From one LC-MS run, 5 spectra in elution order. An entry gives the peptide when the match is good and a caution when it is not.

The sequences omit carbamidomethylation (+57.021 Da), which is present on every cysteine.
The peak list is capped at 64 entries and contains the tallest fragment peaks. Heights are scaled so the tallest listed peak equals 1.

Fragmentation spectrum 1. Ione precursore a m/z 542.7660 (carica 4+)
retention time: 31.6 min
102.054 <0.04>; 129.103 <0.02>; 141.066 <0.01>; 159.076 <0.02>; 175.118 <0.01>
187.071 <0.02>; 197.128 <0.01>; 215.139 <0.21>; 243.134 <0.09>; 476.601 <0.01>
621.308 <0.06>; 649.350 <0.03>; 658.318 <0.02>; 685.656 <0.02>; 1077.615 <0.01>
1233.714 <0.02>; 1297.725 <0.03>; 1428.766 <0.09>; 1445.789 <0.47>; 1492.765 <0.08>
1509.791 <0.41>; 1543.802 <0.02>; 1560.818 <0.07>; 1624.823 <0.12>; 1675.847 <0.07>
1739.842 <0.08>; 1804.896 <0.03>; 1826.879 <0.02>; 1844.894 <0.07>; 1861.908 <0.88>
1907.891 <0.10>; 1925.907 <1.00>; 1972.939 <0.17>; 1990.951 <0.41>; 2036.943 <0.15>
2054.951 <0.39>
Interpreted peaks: 175.12 [y1 +R], 1509.79 [y12], 1624.82 [y13 +D], 1739.84 [y14 +D], 1925.91 [y16 +GE], 2054.95 [y17 +E], 685.66 [y17^3+], 243.13 [b2 +LE], 1077.62 [y9-CH4SO], 1233.71 [y10-CH4SO], 1445.79 [y12-CH4SO], 1492.77 [y12-NH3], 1560.82 [y13-CH4SO], 1675.85 [y14-CH4SO], 1804.90 [y15-CH4SO], 1861.91 [y16-CH4SO], 1907.89 [y16-H2O], 1990.95 [y17-CH4SO], 2036.94 [y17-H2O], 215.14 [a2], 159.08 [int EG-CO], 187.07 [int EG], 102.05 [imm E]
Proposed peptide: LEGEDDPDRSM[+15.9949]KLSFRTR, probability 90%

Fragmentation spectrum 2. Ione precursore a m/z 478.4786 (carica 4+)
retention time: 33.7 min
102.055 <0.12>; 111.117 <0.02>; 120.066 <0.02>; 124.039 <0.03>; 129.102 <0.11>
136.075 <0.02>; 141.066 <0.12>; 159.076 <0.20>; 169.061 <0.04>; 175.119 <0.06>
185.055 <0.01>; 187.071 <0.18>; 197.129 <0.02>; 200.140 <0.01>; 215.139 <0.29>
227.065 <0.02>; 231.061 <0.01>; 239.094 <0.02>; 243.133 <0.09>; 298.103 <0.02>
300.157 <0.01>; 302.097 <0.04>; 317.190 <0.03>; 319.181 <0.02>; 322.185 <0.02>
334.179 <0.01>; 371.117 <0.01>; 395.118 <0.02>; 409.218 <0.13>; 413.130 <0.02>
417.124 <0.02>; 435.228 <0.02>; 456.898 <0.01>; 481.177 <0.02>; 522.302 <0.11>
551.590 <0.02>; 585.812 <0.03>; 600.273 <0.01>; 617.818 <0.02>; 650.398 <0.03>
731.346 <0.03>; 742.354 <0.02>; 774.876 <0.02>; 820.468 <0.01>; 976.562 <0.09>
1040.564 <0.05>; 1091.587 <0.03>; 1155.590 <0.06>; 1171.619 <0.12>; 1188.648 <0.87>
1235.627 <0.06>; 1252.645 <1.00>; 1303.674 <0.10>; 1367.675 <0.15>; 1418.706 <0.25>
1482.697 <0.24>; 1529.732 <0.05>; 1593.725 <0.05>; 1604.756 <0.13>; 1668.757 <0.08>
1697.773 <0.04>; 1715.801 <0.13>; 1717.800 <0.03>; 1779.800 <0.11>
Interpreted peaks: 175.12 [y1 +R], 322.19 [y2 +F], 409.22 [y3 +S], 522.30 [y4 +L], 650.40 [y5 +K], 1040.56 [y8 +RSM[+15.9949]], 1155.59 [y9 +D], 1252.65 [y10 +P], 1367.68 [y11 +D], 1482.70 [y12 +D], 1668.76 [y14 +GE], 243.13 [b2 +LE], 300.16 [b3 +G], 317.19 [y5-NH3^2+], 820.47 [y7-CH4SO], 976.56 [y8-CH4SO], 1091.59 [y9-CH4SO], 1188.65 [y10-CH4SO], 1235.63 [y10-NH3], 617.82 [y10-H2O^2+], 1303.67 [y11-CH4SO], 1418.71 [y12-CH4SO], 1593.73 [y13-H2O], 1604.76 [y14-CH4SO], 1779.80 [y15-H2O], 215.14 [a2], 159.08 [int EG-CO], 169.06 [int EG-H2O], 187.07 [int EG], 231.06 [int DD], 302.10 [int GED], 417.12 [int GEDD], 731.35 [int PDRSM[+15.9949]K], 102.06 [imm E]
Proposed peptide: LEGEDDPDRSM[+15.9949]KLSFR, probability 99%

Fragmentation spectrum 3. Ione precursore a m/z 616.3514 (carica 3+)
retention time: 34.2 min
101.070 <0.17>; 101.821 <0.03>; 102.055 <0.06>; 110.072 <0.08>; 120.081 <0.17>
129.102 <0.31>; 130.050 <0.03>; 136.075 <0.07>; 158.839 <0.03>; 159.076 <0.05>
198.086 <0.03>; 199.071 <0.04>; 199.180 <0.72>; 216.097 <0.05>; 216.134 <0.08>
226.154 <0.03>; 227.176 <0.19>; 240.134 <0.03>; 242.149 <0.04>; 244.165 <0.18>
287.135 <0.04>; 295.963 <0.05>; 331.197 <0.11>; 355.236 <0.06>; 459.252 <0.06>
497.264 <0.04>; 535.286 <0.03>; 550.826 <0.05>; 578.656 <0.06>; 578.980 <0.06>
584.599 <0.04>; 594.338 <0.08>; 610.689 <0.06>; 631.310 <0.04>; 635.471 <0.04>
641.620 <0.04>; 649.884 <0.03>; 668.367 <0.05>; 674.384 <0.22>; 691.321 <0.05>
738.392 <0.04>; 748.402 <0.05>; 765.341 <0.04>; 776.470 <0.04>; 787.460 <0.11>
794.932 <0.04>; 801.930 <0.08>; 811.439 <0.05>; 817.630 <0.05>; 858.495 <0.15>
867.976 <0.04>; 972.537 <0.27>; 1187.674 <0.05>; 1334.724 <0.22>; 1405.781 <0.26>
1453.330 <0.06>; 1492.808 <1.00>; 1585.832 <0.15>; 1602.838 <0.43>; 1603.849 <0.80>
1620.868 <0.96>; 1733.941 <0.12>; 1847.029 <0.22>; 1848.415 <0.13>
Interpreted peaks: 244.17 [y2 +PK], 331.20 [y3 +S], 459.25 [y4 +Q], 674.38 [y6 +SK], 787.46 [y7 +L], 858.50 [y8 +A], 972.54 [y9 +N], 550.83 [y10^2+ +K], 1187.67 [y11 +S], 594.34 [y11^2+], 1334.72 [y12 +F], 1405.78 [y13 +A], 1492.81 [y14 +S], 1620.87 [y15 +Q], 1733.94 [y16 +L], 578.66 [y16^3+], 227.18 [b2 +LL], 355.24 [b3 +Q], 1603.85 [b15], 129.10 [y1-H2O], 226.15 [y2-H2O], 738.39 [y14-NH3^2+], 1602.84 [y15-H2O], 801.93 [y15-H2O^2+], 199.18 [a2], 1847.03 [parent], 159.08 [int SA], 198.09 [int QS-H2O], 216.10 [int QS], 216.13 [int SK], 242.15 [int LQ], 287.14 [int QSA], 101.07 [imm Q], 120.08 [imm F]
Proposed peptide: LLQSAFSKNALSKQSPK, probability 99%

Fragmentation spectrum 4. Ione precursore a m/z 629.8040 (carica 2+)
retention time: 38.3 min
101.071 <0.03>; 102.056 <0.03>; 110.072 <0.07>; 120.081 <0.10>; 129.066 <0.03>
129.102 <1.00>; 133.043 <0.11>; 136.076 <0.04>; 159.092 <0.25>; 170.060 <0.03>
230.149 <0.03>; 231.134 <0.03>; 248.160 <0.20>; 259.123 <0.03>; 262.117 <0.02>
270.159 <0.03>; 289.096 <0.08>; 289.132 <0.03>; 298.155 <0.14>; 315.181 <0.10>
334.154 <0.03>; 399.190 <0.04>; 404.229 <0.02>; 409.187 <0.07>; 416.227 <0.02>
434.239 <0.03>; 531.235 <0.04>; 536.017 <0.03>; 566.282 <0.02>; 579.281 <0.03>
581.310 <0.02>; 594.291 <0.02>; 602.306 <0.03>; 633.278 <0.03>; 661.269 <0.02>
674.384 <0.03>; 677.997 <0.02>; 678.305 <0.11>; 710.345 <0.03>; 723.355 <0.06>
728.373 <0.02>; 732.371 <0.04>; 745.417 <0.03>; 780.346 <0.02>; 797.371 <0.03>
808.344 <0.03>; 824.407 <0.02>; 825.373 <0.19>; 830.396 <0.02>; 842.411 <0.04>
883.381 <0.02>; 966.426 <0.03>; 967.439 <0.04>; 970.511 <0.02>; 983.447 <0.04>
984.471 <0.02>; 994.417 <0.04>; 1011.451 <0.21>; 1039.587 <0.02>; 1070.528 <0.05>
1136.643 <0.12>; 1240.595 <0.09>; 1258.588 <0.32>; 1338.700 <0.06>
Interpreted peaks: 248.16 [y2 +KT], 434.24 [y3 +W], 581.31 [y4 +F], 728.37 [y5 +F], 842.41 [y6 +N], 970.51 [y7 +K], 594.29 [y9^2+ +GC], 129.07 [b2 +AG], 289.10 [b3 +C], 531.24 [b5 +KN], 678.31 [b6 +F], 825.37 [b7 +F], 1011.45 [b8 +W], 102.06 [y1-H2O], 230.15 [y2-H2O], 231.13 [y2-NH3], 416.23 [y3-H2O], 824.41 [y6-H2O], 661.27 [b6-NH3], 808.34 [b7-NH3], 994.42 [b8-NH3], 101.07 [a2], 797.37 [a7], 409.19 [int NFF], 120.08 [imm F], 133.04 [imm C(cam)], 159.09 [imm W]
Proposed peptide: AGCKNFFWKT, probability 99%

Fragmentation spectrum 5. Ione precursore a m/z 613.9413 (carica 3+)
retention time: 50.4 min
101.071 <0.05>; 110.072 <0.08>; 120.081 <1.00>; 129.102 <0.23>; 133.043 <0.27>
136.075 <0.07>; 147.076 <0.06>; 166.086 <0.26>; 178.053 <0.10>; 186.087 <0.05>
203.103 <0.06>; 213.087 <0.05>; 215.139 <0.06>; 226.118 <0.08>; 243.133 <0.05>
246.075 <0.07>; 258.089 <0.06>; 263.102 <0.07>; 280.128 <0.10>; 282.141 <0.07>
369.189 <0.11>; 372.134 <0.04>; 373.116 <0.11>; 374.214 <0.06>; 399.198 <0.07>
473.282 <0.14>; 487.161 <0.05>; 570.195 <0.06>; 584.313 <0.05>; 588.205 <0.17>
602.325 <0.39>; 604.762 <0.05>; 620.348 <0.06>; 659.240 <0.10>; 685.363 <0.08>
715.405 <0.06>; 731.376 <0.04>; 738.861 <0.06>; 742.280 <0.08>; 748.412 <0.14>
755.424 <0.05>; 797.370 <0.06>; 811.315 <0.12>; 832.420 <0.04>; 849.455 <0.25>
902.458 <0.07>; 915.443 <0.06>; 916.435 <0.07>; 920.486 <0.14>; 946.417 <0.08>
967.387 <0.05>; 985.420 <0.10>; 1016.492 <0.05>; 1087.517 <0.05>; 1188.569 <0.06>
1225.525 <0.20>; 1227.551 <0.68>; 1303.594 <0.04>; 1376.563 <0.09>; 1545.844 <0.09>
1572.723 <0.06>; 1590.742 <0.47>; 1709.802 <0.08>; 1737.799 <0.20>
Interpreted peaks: 147.08 [y1 +Q], 920.49 [y8], 226.12 [b3 +APG], 659.24 [b7], 755.42 [y7-H2O], 742.28 [b8-H2O], 101.07 [imm Q], 120.08 [imm F], 133.04 [imm C(cam)]
Proposed peptide: APGADSCTCFVNRASVQ, probability 40%

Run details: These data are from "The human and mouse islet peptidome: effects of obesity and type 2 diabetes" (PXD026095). Organisms in this study: Homo sapiens and Mus musculus. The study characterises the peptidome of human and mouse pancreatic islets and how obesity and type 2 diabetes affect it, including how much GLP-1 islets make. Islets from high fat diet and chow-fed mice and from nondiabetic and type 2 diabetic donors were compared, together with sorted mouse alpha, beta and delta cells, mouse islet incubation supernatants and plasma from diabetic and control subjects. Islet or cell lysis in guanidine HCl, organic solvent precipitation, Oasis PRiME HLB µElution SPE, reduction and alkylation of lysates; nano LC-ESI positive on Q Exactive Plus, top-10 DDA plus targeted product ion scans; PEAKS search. Keep in mind that nobody digested this sample with a protease before measuring it.